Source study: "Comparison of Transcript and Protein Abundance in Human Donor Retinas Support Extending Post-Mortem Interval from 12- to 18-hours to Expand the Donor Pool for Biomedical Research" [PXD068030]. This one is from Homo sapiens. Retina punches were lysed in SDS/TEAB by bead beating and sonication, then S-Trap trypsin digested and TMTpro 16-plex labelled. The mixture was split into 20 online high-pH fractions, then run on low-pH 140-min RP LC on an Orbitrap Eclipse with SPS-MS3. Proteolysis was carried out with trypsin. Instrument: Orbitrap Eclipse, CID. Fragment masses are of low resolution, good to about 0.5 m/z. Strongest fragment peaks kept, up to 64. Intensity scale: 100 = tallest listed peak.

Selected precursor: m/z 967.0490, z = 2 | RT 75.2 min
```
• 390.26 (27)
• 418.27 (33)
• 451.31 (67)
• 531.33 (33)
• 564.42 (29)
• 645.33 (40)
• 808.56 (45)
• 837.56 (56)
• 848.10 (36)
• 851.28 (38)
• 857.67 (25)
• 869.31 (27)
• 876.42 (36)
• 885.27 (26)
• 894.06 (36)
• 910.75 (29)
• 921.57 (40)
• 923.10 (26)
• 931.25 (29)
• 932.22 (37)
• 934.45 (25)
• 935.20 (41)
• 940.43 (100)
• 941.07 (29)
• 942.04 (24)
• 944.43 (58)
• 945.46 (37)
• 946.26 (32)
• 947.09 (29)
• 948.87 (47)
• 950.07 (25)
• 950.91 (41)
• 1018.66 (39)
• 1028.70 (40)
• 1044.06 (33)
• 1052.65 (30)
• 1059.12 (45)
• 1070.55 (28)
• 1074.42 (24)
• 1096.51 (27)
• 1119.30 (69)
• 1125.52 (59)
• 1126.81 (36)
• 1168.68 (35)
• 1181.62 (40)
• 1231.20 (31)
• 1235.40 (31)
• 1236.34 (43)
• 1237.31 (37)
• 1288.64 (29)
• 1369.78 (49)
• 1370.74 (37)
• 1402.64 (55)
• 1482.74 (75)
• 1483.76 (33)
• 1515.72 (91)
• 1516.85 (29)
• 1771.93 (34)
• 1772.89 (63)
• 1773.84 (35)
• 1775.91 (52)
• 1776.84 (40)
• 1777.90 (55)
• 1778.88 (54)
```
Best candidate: [+304.2071]-ILNYC[+57.0215]QC[+57.0215]LLK[+304.2071]
Estimated confidence: confident
Calculated monoisotopic mass: 1932.0822 Da
Precursor error: +0.6 ppm
Bonds covered: 7 of 9
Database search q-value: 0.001
Protein: Aryl-hydrocarbon-interacting protein-like 1 (AIPL1, Q9NZN9)
Protein positions: 233-242
Species: Homo sapiens
Annotation: 451.31 [y1] | 564.42 [y2] | 837.56 [y4] | 1125.52 [y6] | 1288.64 [y7] | 1402.64 [y8] | 1515.72 [y9] | 418.27 [b1] | 531.33 [b2] | 645.33 [b3] | 808.56 [b4] | 1096.51 [b6] | 1369.78 [b8] | 1482.74 [b9] | 390.26 [a1] | 1370.74 [b8 isotope] | 1483.76 [b9 isotope] | 1516.85 [y9 isotope]